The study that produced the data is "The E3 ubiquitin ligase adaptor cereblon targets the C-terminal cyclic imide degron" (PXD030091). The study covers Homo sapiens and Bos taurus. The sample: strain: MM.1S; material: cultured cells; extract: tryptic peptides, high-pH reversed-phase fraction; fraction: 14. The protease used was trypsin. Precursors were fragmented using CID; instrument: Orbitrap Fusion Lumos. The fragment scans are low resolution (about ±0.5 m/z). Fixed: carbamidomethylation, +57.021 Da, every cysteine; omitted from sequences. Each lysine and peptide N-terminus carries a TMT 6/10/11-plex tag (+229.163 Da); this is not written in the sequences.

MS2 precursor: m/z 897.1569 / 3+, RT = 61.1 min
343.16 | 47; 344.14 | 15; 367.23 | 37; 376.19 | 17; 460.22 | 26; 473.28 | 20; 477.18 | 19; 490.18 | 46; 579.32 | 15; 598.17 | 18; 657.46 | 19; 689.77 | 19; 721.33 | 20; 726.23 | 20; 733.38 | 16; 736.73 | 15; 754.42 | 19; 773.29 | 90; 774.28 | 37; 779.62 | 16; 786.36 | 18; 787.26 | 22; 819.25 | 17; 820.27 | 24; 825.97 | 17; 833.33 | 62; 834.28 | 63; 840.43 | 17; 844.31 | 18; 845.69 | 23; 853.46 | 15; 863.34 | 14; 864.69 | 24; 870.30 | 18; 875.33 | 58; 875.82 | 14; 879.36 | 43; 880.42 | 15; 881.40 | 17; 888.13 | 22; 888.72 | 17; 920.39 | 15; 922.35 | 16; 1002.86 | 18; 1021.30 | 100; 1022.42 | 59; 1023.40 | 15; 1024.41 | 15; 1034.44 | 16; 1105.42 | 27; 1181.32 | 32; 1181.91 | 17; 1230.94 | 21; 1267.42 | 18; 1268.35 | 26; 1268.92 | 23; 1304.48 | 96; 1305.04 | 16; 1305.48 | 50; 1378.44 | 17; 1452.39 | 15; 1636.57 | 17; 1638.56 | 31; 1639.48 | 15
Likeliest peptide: VAWVSHDSTVCLADADKK, almost certain, 99%
Chemical formula: C110[13C]12H196N27[15N]3O35S
Calculated mass: 2688.4514 Da
Precursor mass error: -0.9 ppm
Explained intensity: 16%
Measured neutral mass: 2688.449 Da
Peak identities:
343.16 | 47 "unassigned"; 344.14 | 15 "unassigned"; 367.23 | 37 "y2++"; 376.19 | 17 "y1"; 460.22 | 26 "unassigned"; 473.28 | 20 "unassigned"; 477.18 | 19 "unassigned"; 490.18 | 46 "unassigned"; 579.32 | 15 "unassigned"; 598.17 | 18 "unassigned"; 657.46 | 19 "a4"; 689.77 | 19 "unassigned"; 721.33 | 20 "unassigned"; 726.23 | 20 "unassigned"; 733.38 | 16 "y2"; 736.73 | 15 "b11++"; 754.42 | 19 "b5-H2O"; 773.29 | 90 "unassigned"; 774.28 | 37 "unassigned"; 779.62 | 16 "unassigned"; 786.36 | 18 "unassigned"; 787.26 | 22 "unassigned"; 819.25 | 17 "unassigned"; 820.27 | 24 "unassigned"; 825.97 | 17 "unassigned"; 833.33 | 62 "y11++"; 834.28 | 63 "unassigned"; 840.43 | 17 "unassigned"; 844.31 | 18 "unassigned"; 845.69 | 23 "unassigned"; 853.46 | 15 "unassigned"; 863.34 | 14 "unassigned"; 864.69 | 24 "unassigned"; 870.30 | 18 "unassigned"; 875.33 | 58 "unassigned"; 875.82 | 14 "unassigned"; 879.36 | 43 "unassigned"; 880.42 | 15 "unassigned"; 881.40 | 17 "unassigned"; 888.13 | 22 "unassigned"; 888.72 | 17 "unassigned"; 920.39 | 15 "unassigned"; 922.35 | 16 "unassigned"; 1002.86 | 18 "y14++"; 1021.30 | 100 "unassigned"; 1022.42 | 59 "unassigned"; 1023.40 | 15 "unassigned"; 1024.41 | 15 "unassigned"; 1034.44 | 16 "y5"; 1105.42 | 27 "y6"; 1181.32 | 32 "y17++"; 1181.91 | 17 "unassigned"; 1230.94 | 21 "unassigned"; 1267.42 | 18 "unassigned"; 1268.35 | 26 "unassigned"; 1268.92 | 23 "unassigned"; 1304.48 | 96 "unassigned"; 1305.04 | 16 "unassigned"; 1305.48 | 50 "unassigned"; 1378.44 | 17 "unassigned"; 1452.39 | 15 "unassigned"; 1636.57 | 17 "unassigned"; 1638.56 | 31 "unassigned"; 1639.48 | 15 "unassigned"